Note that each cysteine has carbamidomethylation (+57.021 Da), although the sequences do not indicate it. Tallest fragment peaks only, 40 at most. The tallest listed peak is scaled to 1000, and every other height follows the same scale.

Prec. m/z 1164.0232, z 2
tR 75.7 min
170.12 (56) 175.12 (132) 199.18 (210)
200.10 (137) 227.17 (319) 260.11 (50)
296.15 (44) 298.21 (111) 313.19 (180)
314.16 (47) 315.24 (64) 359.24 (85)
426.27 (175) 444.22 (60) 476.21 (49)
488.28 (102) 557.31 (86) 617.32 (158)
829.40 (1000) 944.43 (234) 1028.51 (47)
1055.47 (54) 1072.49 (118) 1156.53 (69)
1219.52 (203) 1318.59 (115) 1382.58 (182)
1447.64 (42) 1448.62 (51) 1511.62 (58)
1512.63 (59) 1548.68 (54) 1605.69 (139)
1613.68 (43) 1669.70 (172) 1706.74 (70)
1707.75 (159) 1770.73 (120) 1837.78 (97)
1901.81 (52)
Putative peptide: ILAQMTGTEYM[Oxidation]QDPDEEALR - 99%
Mods: oxidation on M11
Formula: C97H155N25O37S2
Precursor error: -6.0 ppm
Explained intensity: 85%
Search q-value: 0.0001
Precursor neutral mass: 2326.032 Da
Order not shown by the fragments: G7-T8, P14-D15, A18-L19
Assignments:
y1 175.12
a2 199.18
internal AQ 200.10
b2 227.17
internal QM 260.11
b3 298.21
internal LAQ 313.19
y3 359.24
b4 426.27
internal LAQM 444.22
y4 488.28
b5 557.31
y5 617.32
y7 829.40
y8 944.43
y9 1072.49
y10 1219.52
y11-CH4SO 1318.59
y11 1382.58
y12 1511.62
y12 isotope 1512.63
y13-CH4SO 1548.68
y14-CH4SO 1605.69
y14 1669.70
y15-CH4SO 1706.74
y15 1770.73
y16-CH4SO 1837.78

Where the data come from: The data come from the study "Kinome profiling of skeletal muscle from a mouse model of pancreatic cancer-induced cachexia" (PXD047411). Source species: Mus musculus. Experimental condition: strain: C57BL/6J; material: quadriceps muscle; extract: multiplexed kinase inhibitor bead enrichment. Proteins were digested with trypsin. MS/MS on Q Exactive HF, fragmentation by HCD.